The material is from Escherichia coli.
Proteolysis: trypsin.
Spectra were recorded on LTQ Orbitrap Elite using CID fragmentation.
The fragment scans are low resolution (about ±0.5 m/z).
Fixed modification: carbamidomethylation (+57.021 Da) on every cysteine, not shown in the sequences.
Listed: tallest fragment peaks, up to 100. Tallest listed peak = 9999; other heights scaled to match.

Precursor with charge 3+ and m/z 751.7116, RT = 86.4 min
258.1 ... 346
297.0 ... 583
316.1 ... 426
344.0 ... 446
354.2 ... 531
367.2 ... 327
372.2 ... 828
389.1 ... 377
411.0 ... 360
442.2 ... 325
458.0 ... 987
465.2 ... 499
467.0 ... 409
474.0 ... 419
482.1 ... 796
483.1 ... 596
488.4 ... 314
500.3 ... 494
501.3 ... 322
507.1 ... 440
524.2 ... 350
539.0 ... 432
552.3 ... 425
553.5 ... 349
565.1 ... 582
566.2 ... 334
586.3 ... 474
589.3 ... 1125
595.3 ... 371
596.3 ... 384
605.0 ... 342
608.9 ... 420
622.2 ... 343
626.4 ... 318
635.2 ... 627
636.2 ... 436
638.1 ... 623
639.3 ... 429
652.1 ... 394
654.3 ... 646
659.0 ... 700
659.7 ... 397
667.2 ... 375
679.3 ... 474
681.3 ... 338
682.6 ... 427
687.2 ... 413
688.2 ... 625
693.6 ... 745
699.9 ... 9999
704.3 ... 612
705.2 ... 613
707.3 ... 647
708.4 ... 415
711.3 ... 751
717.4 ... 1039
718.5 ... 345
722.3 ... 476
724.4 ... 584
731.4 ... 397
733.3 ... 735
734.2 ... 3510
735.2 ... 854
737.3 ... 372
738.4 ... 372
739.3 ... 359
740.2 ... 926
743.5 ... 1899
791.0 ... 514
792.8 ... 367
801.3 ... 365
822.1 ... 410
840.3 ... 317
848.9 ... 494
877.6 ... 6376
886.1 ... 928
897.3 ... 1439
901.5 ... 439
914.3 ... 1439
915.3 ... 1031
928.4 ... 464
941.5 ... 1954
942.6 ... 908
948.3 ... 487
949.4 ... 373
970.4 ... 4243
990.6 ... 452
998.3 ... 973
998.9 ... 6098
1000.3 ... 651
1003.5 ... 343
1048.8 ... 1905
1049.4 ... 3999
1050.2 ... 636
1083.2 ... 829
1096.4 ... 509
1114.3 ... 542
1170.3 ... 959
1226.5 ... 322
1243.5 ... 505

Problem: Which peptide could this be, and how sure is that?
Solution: GVTGGQGDFFASSQPLDTNVKK
Estimated confidence: 99%

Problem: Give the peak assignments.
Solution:
  488.4 y4
  589.3 y5
  704.3 y6
  914.3 y8
  458.0 y8^2
  877.6 y16^2
  941.5 y17^2
  970.4 y18^2
  998.9 y19^2
  1049.4 y20^2
  699.9 y20^3
  372.2 b5
  500.3 b6
  915.3 y8+i

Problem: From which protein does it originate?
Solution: RNase E specificity factor CsrD (csrD, P13518), residues 618 to 639.

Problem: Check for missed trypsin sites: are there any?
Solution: Cleavage was missed after K21, for a total of 1.

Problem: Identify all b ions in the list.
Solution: b5 and b6.

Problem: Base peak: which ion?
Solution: m/z 699.9 is labelled y20^3, which refers to the last 20 residues (TGGQGDFFASSQPLDTNVKK), charge 3+.